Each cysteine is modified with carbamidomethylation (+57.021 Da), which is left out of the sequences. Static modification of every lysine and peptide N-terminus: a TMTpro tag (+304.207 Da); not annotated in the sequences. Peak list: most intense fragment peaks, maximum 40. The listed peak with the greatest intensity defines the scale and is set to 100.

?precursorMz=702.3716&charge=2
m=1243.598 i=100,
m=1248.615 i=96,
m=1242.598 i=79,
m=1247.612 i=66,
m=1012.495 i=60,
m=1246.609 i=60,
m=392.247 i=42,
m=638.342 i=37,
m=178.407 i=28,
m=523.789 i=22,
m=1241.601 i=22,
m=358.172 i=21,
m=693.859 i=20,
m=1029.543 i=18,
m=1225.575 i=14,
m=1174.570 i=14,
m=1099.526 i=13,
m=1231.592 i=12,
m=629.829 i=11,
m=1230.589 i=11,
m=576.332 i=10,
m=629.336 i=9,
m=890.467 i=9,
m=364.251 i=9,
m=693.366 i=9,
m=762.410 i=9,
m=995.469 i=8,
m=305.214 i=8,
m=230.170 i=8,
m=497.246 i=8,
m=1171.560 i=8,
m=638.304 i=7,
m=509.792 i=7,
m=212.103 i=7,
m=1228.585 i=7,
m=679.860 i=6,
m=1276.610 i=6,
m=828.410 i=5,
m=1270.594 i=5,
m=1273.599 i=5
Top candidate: SPSWQRPNQ, 0.99
Modifications: only the fixed ones
Chemical formula: C55[13C]7H95N17[15N]2O18
Calculated monoisotopic mass: 1402.7278 Da
Error: +0.6 ppm
Share of listed intensity explained: 30%
Backbone bonds with an ion: 6 of 8
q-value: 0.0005
Source protein: PDZ and LIM domain protein 5 (PDLIM5, Q96HC4)
Protein's organism: Homo sapiens
Measured neutral mass: 1402.729 Da
Specificity: one end was not made by the enzyme
Annotated peaks: {"305.214": "whole tag", "358.172": "y_3", "364.251": "a_1", "392.247": "b_1", "497.246": "y_4-NH3", "523.789": "b_6^2+", "576.332": "b_3", "629.336": "b_8^2+", "693.366": "precursor-H2O^2+", "693.859": "precursor-NH3^2+", "762.410": "b_4", "828.410": "y_6", "890.467": "b_5", "995.469": "y_8-NH3", "1012.495": "y_8", "1029.543": "b_6-NH3"}

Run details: This one is from Homo sapiens. Protease used: trypsin. Fragmentation was carried out by HCD, with Orbitrap Fusion Lumos as the instrument.